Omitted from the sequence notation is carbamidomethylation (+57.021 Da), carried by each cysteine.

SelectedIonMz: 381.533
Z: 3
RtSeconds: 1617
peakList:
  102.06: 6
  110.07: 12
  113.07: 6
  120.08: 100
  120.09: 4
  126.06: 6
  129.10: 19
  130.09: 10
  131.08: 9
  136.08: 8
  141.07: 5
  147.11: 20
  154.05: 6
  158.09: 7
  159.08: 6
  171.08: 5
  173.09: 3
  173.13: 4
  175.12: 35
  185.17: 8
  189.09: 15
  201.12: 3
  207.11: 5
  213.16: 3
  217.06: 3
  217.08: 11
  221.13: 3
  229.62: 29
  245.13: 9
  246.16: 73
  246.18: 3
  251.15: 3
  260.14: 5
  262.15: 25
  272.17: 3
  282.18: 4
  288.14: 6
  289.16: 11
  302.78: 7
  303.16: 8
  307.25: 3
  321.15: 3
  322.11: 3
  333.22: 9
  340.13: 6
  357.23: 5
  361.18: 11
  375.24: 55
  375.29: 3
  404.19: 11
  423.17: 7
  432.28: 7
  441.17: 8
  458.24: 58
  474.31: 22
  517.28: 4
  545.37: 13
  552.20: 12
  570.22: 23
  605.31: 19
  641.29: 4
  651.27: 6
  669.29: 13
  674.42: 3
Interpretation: DSHTEVVISR (99%)
Modifications: none
Calculated monoisotopic mass: 1141.5728 Da
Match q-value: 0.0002
Precursor neutral mass: 1141.577 Da
Peak annotations: immonium E 102.06 | immonium H 110.07 | y(1)-NH3 158.09 | y(1) 175.12 | y(2)-NH3 245.13 | y(2) 262.15 | b(3)-H2O 322.11 | b(3) 340.13 | y(3)-H2O 357.23 | y(3) 375.24 | b(4)-H2O 423.17 | y(4) 474.31 | b(5)-H2O 552.20 | b(5) 570.22 | a(6) 641.29 | b(6)-H2O 651.27 | b(6) 669.29

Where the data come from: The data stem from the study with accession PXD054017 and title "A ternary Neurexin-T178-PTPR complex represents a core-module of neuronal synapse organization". The study covers Mus musculus and Rattus norvegicus. The proteins had been digested by trypsin. Spectra were acquired by HCD fragmentation.